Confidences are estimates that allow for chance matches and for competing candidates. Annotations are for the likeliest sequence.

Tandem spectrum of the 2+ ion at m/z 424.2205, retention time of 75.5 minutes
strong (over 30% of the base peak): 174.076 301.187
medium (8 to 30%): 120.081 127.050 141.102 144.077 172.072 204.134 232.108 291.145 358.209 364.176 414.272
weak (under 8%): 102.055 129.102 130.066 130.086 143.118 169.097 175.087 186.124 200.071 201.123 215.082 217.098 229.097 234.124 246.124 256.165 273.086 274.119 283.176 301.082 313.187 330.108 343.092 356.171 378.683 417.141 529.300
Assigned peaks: 120.081 imm(F), 129.102 y1-H2O, 130.086 y1-NH3, 144.077 a1, 172.072 b1, 283.176 y3-H2O, 291.145 a2, 301.187 y3, 414.272 y4, 417.141 b3-NH3, 529.300 y5
Rank 1: [Carbamidomethyl]-NFDIGPK
Reliability: 0.70
Close rivals: [Carbamidomethyl]-NFDIPGK (0.20)
The peaks leave doubt about the order of one residue pair.

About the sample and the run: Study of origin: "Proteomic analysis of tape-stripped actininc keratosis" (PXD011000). The sample analysed here came from Homo sapiens. Conditions of this sample: material: skin stratum corneum (tape strip); clinical group: normal skin. Proteins were cut into peptides with trypsin. The instrument in this experiment was Q Exactive; ions were fragmented by HCD.